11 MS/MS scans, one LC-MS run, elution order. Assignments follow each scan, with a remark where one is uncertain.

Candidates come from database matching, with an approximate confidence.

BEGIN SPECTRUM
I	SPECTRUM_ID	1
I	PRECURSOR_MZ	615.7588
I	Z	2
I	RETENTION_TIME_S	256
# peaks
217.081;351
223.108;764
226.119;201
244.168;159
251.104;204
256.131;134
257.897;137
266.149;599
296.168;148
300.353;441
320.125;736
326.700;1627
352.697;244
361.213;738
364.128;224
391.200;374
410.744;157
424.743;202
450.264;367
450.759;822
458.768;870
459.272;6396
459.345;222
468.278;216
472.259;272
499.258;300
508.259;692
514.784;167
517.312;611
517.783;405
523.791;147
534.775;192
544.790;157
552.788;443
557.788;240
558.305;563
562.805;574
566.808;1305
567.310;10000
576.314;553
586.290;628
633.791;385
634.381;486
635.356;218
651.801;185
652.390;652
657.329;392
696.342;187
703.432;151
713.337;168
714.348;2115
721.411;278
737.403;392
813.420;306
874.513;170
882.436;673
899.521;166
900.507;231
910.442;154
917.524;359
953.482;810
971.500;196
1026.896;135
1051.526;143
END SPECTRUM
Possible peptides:
1) SYS[Phospho]VGASGSSSR[Label:13C(6)] - 0.85
Bond coverage: 6 of 11 | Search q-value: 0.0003
Assigned peaks:
223.108 → a2
251.104 → b2
320.125 → b3-H3PO4
499.258 → y5
586.290 → y6
657.329 → y7
696.342 → y8-H2O
714.348 → y8
813.420 → y9
882.436 → y10-H3PO4

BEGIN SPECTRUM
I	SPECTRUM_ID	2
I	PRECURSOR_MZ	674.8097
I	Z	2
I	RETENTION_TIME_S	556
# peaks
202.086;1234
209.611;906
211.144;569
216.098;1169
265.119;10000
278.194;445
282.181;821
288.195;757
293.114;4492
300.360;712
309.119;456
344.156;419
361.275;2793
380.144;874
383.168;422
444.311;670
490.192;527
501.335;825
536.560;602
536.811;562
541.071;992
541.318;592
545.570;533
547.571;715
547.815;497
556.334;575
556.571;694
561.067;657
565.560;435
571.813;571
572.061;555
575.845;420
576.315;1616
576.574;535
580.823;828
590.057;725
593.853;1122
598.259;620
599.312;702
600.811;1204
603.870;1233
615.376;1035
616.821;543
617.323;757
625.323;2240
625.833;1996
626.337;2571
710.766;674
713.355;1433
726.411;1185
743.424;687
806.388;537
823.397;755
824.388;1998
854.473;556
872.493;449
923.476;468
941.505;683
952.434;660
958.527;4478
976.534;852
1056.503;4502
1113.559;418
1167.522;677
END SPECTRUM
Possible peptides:
1) YESQQNGT[Phospho]PLK[Label:2H(4)] - 0.99
Bond coverage: 5 of 10 | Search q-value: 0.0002
Assigned peaks:
211.144 → int(PL)
216.098 → int(SQ)
265.119 → a2
293.114 → b2
344.156 → int(SQQ)
361.275 → y3
380.144 → b3
444.311 → y4-H3PO4
490.192 → b4-H2O
501.335 → y5-H3PO4
599.312 → y5
615.376 → y6-H3PO4
713.355 → y6
823.397 → y7-H2O
824.388 → y7-NH3
958.527 → y9-H3PO4
1056.503 → y9

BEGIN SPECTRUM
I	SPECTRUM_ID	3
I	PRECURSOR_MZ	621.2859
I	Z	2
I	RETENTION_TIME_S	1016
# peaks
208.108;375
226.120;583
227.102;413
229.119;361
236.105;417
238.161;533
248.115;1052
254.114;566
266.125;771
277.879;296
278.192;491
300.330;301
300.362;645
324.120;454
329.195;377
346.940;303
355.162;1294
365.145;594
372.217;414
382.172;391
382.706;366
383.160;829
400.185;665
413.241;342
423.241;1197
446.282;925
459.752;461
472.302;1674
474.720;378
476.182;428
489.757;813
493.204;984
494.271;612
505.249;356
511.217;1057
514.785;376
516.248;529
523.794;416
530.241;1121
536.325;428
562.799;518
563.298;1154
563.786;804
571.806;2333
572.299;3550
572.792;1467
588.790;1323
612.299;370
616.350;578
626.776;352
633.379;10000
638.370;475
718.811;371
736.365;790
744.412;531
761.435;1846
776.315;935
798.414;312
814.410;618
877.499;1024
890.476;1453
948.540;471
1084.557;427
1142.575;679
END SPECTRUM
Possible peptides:
1) SS[Phospho]PEQPIGQGR[Label:13C(6)] - 0.75
2) S[Phospho]SPEQPIGQGR[Label:13C(6)] - 0.20
The peaks do not settle the modification site.
Assigned peaks under the best match:
226.120 → int(QP)
227.102 → int(PE)
238.161 → y2
254.114 → b3-H3PO4
355.162 → int(PEQ)
383.160 → b4-H3PO4
423.241 → y4
494.271 → y9^2
511.217 → b5-H3PO4
536.325 → y5
572.299 → precursor-H3PO4^2
616.350 → y6-NH3
633.379 → y6
744.412 → y7-NH3
761.435 → y7
890.476 → y8

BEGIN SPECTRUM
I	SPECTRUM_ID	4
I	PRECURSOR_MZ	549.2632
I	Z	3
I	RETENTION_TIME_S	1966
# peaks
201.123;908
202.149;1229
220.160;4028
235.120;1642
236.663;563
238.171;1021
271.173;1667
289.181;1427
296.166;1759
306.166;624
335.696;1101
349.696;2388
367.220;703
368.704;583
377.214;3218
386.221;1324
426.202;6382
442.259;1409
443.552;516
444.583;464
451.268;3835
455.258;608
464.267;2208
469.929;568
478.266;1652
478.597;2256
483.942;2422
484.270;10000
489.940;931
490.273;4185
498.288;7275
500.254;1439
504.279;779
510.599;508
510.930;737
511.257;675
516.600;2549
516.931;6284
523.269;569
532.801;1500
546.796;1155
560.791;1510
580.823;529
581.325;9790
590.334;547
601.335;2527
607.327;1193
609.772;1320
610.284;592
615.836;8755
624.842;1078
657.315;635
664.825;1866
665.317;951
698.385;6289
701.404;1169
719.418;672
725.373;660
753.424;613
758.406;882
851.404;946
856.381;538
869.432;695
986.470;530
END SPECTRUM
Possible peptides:
1) SK[Label:2H(4)]S[Phospho]PS[Phospho]PPR[Label:13C(6)]LTEDR[Label:13C(6)] - 0.80
Assigned peaks:
202.149 → b2-H2O
220.160 → b2
289.181 → b3-H3PO4
296.166 → y2
498.288 → y8^2
516.600 → precursor-H3PO4^3
532.801 → y9-H3PO4^2
581.325 → y10-H3PO4^2
664.825 → y11-H3PO4^2

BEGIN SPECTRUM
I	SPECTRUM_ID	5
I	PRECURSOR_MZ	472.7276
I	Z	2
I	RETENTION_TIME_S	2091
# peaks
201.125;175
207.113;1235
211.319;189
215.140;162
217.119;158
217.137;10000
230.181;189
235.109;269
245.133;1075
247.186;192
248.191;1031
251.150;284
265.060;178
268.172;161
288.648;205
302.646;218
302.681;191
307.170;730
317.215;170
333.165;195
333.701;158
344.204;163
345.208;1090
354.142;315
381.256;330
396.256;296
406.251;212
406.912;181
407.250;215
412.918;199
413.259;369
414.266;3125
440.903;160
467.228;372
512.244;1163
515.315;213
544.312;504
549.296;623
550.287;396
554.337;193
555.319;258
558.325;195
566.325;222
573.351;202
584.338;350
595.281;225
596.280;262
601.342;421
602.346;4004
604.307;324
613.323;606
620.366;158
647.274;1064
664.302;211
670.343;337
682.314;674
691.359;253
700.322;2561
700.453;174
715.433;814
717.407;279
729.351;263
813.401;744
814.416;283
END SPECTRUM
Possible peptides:
1) MISTPS[Phospho]PK[Label:2H(4)] - 0.99
Bond coverage: 4 of 7 | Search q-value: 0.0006
Assigned peaks:
201.125 → int(IS)
217.137 → a2
230.181 → y2-H2O
245.133 → b2
248.191 → y2
265.060 → int(PS[Phospho])
317.215 → y3-H3PO4
414.266 → y4-H3PO4
512.244 → y4
515.315 → y5-H3PO4
595.281 → y5-H2O
602.346 → y6-H3PO4
682.314 → y6-H2O
700.322 → y6
715.433 → y7-H3PO4
813.401 → y7

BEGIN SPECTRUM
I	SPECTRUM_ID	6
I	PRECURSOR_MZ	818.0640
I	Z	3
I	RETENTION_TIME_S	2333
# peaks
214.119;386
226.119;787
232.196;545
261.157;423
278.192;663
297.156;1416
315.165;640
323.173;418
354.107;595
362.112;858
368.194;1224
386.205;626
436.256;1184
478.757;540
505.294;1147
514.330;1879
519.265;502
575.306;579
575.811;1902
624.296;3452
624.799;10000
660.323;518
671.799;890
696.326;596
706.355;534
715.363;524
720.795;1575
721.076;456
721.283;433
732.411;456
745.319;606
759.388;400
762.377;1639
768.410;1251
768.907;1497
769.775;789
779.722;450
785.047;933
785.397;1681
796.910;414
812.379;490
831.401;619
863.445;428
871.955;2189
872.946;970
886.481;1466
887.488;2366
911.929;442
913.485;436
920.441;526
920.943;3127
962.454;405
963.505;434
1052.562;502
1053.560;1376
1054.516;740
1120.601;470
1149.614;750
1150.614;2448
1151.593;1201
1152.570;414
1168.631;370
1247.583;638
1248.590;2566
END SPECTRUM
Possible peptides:
1) VK[Label:2H(4)]AQT[Phospho]PPGPSLSGSK[Label:2H(4)]S[Phospho]PC[Carbamidomethyl]PQEK[Label:2H(4)] - 0.80
Assigned peaks:
232.196 → b2
505.294 → y4
514.330 → b5-H3PO4
762.377 → y6
785.047 → y21^3
831.401 → y7-H3PO4
871.955 → y17-H3PO4^2
920.943 → y17^2
962.454 → y18-H3PO4^2

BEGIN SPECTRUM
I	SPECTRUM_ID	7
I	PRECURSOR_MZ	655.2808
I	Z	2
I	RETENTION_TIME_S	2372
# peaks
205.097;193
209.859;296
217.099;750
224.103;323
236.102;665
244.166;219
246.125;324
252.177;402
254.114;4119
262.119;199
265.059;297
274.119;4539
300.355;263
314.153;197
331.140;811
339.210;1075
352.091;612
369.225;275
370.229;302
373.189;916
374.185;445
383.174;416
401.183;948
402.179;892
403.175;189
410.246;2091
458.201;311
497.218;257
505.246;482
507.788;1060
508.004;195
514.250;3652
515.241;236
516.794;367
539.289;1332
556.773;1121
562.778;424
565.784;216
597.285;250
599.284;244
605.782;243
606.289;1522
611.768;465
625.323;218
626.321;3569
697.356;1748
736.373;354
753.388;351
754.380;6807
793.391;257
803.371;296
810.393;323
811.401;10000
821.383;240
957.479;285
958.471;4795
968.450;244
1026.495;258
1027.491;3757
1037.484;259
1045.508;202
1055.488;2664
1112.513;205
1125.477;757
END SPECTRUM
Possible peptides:
1) SPS[Phospho]FGGASEASAR[Label:13C(6)] - 0.99
Bond coverage: 11 of 12
Assigned peaks:
205.097 → int(FG)
252.177 → y2
254.114 → b3-H3PO4
262.119 → int(FGG)
265.059 → int(PS[Phospho])
339.210 → y3
352.091 → b3
401.183 → b4-H3PO4
410.246 → y4
458.201 → b5-H3PO4
514.250 → y11-H3PO4^2
539.289 → y5
562.778 → y12-H3PO4^2
606.289 → precursor-H3PO4^2
611.768 → y12^2
626.321 → y6
697.356 → y7
736.373 → y8-H2O
754.380 → y8
793.391 → y9-H2O
811.401 → y9
958.471 → y10
1027.491 → y11-H3PO4
1125.477 → y11

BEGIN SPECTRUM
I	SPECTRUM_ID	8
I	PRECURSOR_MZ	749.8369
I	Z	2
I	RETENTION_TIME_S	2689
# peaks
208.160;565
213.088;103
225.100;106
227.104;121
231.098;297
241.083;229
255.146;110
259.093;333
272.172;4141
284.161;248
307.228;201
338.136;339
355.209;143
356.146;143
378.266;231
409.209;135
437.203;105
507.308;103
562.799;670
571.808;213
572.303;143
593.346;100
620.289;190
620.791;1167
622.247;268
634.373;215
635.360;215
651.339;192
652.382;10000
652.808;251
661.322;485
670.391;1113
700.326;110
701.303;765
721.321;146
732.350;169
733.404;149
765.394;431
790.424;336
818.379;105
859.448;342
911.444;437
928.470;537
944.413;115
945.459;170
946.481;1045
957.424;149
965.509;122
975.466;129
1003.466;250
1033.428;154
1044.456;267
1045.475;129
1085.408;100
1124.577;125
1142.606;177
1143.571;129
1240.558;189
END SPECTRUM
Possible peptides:
1) EEPVSS[Phospho]GPEEAVGK[Label:2H(4)] - 0.95
Bond coverage: 10 of 13 | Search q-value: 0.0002
Assigned peaks:
208.160 → y2
231.098 → a2
241.083 → b2-H2O
259.093 → b2
284.161 → int(PVS)
307.228 → y3
338.136 → b3-H2O
356.146 → b3
378.266 → y4
437.203 → b4-H2O
507.308 → y5
571.808 → y12-H3PO4^2
620.791 → y12^2
733.404 → y7
790.424 → y8
859.448 → y9-H3PO4
946.481 → y10-H3PO4
957.424 → y9
1044.456 → y10
1142.606 → y12-H3PO4

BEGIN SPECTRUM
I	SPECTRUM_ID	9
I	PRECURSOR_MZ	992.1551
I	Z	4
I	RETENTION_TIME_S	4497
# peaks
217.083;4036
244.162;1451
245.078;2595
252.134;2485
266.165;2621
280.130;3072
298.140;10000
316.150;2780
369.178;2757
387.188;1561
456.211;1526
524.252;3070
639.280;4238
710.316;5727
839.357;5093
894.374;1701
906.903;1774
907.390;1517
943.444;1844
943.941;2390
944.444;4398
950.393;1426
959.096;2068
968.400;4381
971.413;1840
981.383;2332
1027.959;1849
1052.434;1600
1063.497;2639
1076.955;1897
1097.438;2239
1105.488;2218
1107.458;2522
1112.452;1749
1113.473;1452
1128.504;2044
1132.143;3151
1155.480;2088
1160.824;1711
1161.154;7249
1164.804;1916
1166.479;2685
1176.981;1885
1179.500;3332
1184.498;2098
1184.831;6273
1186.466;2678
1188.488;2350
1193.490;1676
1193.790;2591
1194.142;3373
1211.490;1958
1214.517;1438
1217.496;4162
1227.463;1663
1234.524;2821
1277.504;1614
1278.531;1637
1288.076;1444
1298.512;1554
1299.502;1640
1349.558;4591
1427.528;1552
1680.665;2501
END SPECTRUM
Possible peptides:
1) ESVASGDDR[Label:13C(6)]AEEDMDEAIEK[Label:2H(4)]GEAEQS[Phospho]EEEADEEDK[Label:2H(4)] - 0.99
Bond coverage: 16 of 34 | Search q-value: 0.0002
Assigned peaks:
217.083 → b2
245.078 → int(ED)
266.165 → y2
298.140 → b3-H2O
316.150 → b3
369.178 → b4-H2O
387.188 → b4
456.211 → b5-H2O
524.252 → y4
639.280 → y5
710.316 → y6
839.357 → y7
906.903 → y16-H3PO4^2
950.393 → y8-H2O
968.400 → y8
971.413 → y17-H3PO4^2
1027.959 → y18-H3PO4^2
1063.497 → y19-H3PO4^2
1076.955 → y18^2
1097.438 → y9
1105.488 → b11-H2O
1107.458 → y28^3
1112.452 → y19^2
1164.804 → y30^3
1166.479 → y10-H3PO4
1176.981 → y20^2
1193.790 → y31^3
1214.517 → b23-NH3^2
1217.496 → y32^3
1234.524 → y21^2
1278.531 → b24-H2O^2
1349.558 → b13-H2O
1680.665 → y15-H3PO4

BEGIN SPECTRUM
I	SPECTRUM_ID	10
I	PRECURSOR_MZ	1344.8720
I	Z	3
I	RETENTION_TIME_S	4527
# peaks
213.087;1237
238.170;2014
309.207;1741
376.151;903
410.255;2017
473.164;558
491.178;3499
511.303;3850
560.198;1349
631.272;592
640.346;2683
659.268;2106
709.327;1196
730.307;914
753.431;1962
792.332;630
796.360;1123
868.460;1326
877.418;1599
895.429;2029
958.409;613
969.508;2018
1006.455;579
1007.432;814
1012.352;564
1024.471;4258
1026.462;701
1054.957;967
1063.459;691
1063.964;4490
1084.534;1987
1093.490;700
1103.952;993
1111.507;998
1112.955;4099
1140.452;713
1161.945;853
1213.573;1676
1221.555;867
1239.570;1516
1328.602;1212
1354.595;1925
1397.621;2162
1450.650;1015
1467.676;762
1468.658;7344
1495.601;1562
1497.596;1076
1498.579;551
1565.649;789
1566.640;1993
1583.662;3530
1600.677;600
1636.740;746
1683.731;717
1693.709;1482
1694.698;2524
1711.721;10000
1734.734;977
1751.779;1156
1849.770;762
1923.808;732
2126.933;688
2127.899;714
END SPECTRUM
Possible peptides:
1) TINNQHSVESQDNDQPDYDS[Phospho]VAS[Phospho]DEDTDLETTASK[Label:2H(4)] - 0.85
Bond coverage: 14 of 34 | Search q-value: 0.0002
Assigned peaks:
213.087 → int(PD)
238.170 → y2
309.207 → y3
376.151 → int(PDY)
410.255 → y4
473.164 → int(QDND)
491.178 → int(PDYD)
511.303 → y5
640.346 → y6
753.431 → y7
868.460 → y8
877.418 → b8-NH3
969.508 → y9
1006.455 → b9-NH3
1084.534 → y10
1093.490 → b10-NH3
1112.955 → y20-H3PO4^2
1161.945 → y20^2
1213.573 → y11
1221.555 → b11-NH3
1328.602 → y12
1397.621 → y13-H3PO4
1468.658 → y14-H3PO4
1495.601 → y13
1565.649 → b14-NH3
1566.640 → y14
1693.709 → b15-NH3
1734.734 → y16-H3PO4
1849.770 → y17-H3PO4

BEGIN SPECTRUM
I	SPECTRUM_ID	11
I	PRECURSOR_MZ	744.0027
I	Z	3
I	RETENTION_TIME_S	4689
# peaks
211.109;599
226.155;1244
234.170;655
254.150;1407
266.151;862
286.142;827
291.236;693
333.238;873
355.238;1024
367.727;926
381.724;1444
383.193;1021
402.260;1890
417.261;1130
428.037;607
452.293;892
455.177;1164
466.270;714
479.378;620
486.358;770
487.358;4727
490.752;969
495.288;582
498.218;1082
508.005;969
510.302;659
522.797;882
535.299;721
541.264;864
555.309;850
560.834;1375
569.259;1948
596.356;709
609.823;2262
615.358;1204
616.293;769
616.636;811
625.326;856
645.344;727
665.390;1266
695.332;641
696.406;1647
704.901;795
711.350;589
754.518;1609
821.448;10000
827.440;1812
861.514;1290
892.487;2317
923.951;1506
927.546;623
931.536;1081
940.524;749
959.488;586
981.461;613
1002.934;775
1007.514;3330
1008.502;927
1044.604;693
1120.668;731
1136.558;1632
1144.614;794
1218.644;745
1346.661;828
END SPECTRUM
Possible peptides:
1) VADPDHDHTGFLT[Phospho]EYVATR[Label:13C(6)] - 0.90
Bond coverage: 5 of 18 | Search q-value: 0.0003
Assigned peaks:
286.142 → b3
383.193 → b4
452.293 → y4
498.218 → b5
615.358 → y5
711.350 → precursor-H3PO4^3
827.440 → y7-H3PO4
923.951 → y16-H3PO4^2
940.524 → y8-H3PO4
981.461 → y17-H3PO4^2
1144.614 → y10-H3PO4

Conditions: organism=Homo sapiens. Sample details: strain: Jurkat (CD22BBz CAR clone) co-incubated with NALM6; material: cells; time: 15 min co-incubation; extract: phosphopeptides (TiO2 and Fe-NTA enrichment); fraction: high pH fraction 6. The peptides result from digestion with trypsin. The instrument in this experiment was Q Exactive HF-X; ions were fragmented by HCD.